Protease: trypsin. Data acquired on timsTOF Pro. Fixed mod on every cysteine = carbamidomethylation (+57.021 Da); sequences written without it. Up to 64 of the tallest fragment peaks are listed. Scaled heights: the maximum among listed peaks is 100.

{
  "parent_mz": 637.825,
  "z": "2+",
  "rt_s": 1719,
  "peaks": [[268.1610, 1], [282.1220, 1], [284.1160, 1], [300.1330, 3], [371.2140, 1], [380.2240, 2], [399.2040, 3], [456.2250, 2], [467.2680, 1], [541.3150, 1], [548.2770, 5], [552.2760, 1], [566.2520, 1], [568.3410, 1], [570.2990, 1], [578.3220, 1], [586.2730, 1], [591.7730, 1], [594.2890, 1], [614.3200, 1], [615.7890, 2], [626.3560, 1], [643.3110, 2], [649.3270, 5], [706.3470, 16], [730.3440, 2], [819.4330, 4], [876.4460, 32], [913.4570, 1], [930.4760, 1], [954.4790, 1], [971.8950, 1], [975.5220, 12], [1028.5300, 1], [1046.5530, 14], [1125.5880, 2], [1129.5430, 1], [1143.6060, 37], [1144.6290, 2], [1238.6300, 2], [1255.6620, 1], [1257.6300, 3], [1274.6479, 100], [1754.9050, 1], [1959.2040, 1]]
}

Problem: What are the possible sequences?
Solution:
  MPAVGLGTWQSK: confident

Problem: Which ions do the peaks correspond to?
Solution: 548.2770 (y4), 649.3270 (y5), 706.3470 (y6), 819.4330 (y7), 876.4460 (y8), 975.5220 (y9), 1046.5530 (y10), 1143.6060 (y11), 300.1330 (b3), 399.2040 (b4), 456.2250 (b5), 913.4570 (b9), 1028.5300 (y10-H2O), 1125.5880 (y11-H2O), 282.1220 (b3-H2O), 1274.6479 (p)

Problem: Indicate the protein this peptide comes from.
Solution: NADP-dependent oxidoreductase domain-containing protein (PDIGIT_LOCUS15734, A0A9W4UUD7), residues 85 to 96.